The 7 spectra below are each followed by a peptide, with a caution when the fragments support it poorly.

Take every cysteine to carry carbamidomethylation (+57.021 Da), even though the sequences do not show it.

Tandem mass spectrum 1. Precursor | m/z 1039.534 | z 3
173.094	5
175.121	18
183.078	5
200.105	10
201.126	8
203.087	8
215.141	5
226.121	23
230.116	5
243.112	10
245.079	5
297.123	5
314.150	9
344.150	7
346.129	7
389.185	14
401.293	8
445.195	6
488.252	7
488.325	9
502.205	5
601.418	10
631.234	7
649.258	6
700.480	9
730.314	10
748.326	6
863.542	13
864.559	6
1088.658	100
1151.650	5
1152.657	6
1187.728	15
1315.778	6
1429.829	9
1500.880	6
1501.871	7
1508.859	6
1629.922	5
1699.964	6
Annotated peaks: none
Suggested sequence: unidentified
Neutral mass: 3115.580 Da

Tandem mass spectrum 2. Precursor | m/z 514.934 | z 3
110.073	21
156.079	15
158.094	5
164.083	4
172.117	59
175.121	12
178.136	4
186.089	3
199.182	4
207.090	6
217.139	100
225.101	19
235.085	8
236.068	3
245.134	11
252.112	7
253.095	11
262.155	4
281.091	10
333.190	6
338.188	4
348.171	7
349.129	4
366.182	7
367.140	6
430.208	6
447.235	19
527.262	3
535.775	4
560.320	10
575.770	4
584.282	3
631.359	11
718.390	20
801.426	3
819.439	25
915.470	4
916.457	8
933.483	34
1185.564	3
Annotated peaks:
  175.12 y1 +R
  262.16 y2 +S
  333.19 y3 +A
  447.24 y4 +N
  560.32 y5 +I
  631.36 y6 +A
  718.39 y7 +S
  819.44 y8 +T
  933.48 y9 +N
  535.78 y10^2 +H
  1185.56 y11 +N[+0.9840]
  245.13 b2 +MI
  158.09 y1-NH3
  430.21 y4-NH3
  801.43 y8-H2O
  915.47 y9-H2O
  916.46 y9-NH3
  527.26 y10-NH3^2
  584.28 y11-H2O^2
  217.14 a2
  186.09 NA internal
  225.10 N[+0.9840]H-CO internal
  252.11 HN internal
  253.10 N[+0.9840]H internal
  366.18 IN[+0.9840]H internal
  367.14 N[+0.9840]HN internal
  110.07 H immonium
Suggested sequence: MIIN[+0.9840]HNTSAINASR
Probability correct: 55%
Lower-ranked matches: MIINHNTSAINASR picked at isotope +1 - 40%
Neutral mass: 1541.780 Da

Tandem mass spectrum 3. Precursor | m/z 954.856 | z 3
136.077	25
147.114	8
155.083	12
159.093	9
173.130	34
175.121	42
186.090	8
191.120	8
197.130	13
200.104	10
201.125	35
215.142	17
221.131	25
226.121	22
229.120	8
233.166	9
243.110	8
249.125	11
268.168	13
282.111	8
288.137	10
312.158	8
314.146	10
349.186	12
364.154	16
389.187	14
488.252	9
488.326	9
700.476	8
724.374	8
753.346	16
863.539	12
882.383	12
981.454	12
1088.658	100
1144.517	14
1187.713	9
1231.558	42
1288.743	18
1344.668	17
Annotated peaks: none
Suggested sequence: no reliable match
Neutral mass: 2861.546 Da

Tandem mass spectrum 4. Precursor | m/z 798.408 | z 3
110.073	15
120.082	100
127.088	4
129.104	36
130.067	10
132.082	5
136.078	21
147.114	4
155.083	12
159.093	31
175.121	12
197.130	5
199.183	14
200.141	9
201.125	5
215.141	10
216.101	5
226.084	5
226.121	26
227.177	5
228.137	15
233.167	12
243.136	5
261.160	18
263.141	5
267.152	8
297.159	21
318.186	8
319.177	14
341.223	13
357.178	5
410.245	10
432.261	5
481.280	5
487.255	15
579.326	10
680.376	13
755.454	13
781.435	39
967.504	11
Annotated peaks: none
Suggested sequence: unidentified
Neutral mass: 2392.202 Da

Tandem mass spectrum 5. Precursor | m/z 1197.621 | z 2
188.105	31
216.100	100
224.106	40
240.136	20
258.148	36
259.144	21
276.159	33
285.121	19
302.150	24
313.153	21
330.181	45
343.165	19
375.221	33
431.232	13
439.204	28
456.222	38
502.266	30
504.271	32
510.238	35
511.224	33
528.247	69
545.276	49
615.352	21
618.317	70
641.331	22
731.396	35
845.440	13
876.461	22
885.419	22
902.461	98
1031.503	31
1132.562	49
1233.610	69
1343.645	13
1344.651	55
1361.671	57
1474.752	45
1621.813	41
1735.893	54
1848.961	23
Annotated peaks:
  276.16 y2 +EK
  375.22 y3 +V
  504.27 y4 +E
  618.32 y5 +N
  731.40 y6 +L
  845.44 y7 +N
  902.46 y8 +G
  1031.50 y9 +E
  1132.56 y10 +T
  1233.61 y11 +T
  1361.67 y12 +Q
  1474.75 y13 +I
  1621.81 y14 +F
  1735.89 y15 +N
  1848.96 y16 +I
  545.28 b5
  258.15 y2-H2O
  885.42 y8-NH3
  1343.65 y12-H2O
  456.22 b4-H2O
  528.25 b5-NH3
  641.33 b6-NH3
  343.17 NEV internal
  1344.65 y12-H2O isotope
Suggested sequence: [+42.0106]-N[+0.9840]TSKAINFIQTTEGNLNEVEK picked at isotope +1
Probability correct: 45%
Lower-ranked matches: NTSK[+42.0106]AINFIQTTEGNLNEVEK picked at isotope +2 - 30%; [+42.0106]-NTSKAINFIQTTEGNLNEVEK picked at isotope +2 - 15%
Neutral mass: 2393.227 Da (M+1 peak)

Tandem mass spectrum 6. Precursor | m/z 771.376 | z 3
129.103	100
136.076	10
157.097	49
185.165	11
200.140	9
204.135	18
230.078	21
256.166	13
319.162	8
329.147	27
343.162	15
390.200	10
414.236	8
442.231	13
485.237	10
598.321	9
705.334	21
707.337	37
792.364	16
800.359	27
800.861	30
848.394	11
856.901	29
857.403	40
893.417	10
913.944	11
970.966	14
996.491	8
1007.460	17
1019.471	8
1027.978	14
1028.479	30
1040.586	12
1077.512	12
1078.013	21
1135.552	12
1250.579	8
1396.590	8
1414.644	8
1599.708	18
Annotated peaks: none
Suggested sequence: unassigned
Neutral mass: 2311.106 Da

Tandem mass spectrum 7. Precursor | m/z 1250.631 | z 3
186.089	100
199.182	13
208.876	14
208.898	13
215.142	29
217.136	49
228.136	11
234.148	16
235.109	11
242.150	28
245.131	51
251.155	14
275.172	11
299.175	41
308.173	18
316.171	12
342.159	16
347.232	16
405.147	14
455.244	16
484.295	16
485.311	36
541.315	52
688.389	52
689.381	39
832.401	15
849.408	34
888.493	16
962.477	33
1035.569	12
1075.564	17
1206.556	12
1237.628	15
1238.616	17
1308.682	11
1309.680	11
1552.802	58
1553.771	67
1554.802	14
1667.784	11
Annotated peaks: none
Suggested sequence: none found
Neutral mass: 3748.871 Da

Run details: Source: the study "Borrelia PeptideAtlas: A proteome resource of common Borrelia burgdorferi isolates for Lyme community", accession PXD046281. Sample origin: Borreliella burgdorferi.